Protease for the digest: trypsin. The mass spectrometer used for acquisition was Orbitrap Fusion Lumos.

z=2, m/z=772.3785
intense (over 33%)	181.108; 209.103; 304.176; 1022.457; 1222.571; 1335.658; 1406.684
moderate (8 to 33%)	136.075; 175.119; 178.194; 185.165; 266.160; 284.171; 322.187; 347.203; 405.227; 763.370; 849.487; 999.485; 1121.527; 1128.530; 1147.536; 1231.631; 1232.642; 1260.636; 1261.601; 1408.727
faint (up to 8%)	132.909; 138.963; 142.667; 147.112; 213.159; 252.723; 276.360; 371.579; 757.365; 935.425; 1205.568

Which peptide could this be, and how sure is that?
HALTVSYFYDATR, 99%

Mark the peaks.
175.119 y1
347.203 y3
935.425 y7
1022.457 y8
1121.527 y9
1222.571 y10
1335.658 y11
1406.684 y12
209.103 b2
322.187 b3
304.176 b3-H2O
405.227 b4-H2O
181.108 a2
763.370 precursor-H2O++
136.075 Imm-Y

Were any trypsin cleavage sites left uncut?
No missed cleavages.

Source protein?
Homer protein homolog 3 (HOMER3, Q9NSC5), residues 33 to 45.

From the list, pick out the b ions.
b2 and b3.

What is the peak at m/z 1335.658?
For m/z 1335.658, the assignment is y11: the last 11 residues (LTVSYFYDATR), charge 1+.